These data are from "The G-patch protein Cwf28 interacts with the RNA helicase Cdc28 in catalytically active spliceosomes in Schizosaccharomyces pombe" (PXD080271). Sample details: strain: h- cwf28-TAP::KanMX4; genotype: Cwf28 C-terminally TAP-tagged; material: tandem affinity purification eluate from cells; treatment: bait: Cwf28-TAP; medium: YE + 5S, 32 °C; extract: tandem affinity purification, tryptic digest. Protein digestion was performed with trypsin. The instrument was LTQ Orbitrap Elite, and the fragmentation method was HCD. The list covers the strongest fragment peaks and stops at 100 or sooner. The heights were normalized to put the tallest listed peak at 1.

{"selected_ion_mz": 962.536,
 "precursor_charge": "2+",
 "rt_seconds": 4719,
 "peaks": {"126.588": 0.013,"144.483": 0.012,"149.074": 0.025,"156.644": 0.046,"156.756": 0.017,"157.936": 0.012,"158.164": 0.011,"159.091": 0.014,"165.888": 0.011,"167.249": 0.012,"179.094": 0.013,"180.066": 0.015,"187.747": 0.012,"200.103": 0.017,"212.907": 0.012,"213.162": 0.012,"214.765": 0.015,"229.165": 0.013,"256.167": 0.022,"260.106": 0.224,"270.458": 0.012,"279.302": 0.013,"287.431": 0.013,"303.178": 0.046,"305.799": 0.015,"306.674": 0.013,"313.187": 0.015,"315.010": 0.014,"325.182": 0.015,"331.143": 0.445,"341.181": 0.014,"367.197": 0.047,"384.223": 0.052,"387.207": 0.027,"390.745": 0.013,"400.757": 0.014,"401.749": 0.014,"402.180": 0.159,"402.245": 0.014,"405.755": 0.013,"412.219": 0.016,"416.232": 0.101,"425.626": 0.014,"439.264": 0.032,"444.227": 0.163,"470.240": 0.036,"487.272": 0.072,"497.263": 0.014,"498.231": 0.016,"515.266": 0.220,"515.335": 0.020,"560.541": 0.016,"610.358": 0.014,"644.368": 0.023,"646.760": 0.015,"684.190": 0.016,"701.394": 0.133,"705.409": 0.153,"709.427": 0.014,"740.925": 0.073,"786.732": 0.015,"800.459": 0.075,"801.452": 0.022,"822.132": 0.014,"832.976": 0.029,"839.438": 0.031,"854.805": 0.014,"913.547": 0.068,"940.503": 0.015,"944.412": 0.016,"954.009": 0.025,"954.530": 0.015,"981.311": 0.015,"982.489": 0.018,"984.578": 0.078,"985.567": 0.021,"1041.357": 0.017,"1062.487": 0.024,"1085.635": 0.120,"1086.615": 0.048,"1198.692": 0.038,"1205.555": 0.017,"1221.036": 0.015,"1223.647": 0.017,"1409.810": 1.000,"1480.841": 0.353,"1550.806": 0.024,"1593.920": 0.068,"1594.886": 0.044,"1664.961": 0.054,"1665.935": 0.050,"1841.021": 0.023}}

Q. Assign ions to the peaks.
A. y3 +GAR = 303.178 | y4 +V = 402.245 | y5 +L = 515.335 | y6 +E = 644.368 | y7 +G = 701.394 | y8 +V = 800.459 | y9 +L = 913.547 | y10 +A = 984.578 | y11 +T = 1085.635 | y12 +L = 1198.692 | y14 +PN = 1409.810 | y14++ = 705.409 | y15 +A = 1480.841 | y15++ = 740.925 | y16 +I = 1593.920 | y17 +A = 1664.961 | y17++ = 832.976 | b2 +MQ = 260.106 | b3 +A = 331.143 | b4 +I = 444.227 | b5 +A = 515.266 | b8 +PNL = 839.438 | b9 +T = 940.503 | b5-H2O = 497.263 | b5-NH3 = 498.231 | a4 = 416.232 | a5 = 487.272 | precursor-NH3++ = 954.009 | int QA = 200.103 | int AIA = 256.167 | int QAI = 313.187 | int QAIA = 384.223 | int PNLTAL = 610.358

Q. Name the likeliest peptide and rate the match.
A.
1) MQAIAPNLTALVGELVGAR 99%

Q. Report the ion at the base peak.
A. The m/z 1409.810 peak is y14, meaning the last 14 residues (PNLTALVGELVGAR), charge 1+.

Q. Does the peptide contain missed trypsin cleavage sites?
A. None present.

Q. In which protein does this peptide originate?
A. Nucleolar protein 58 (nop58, Q9P7S7), residues 280 to 298.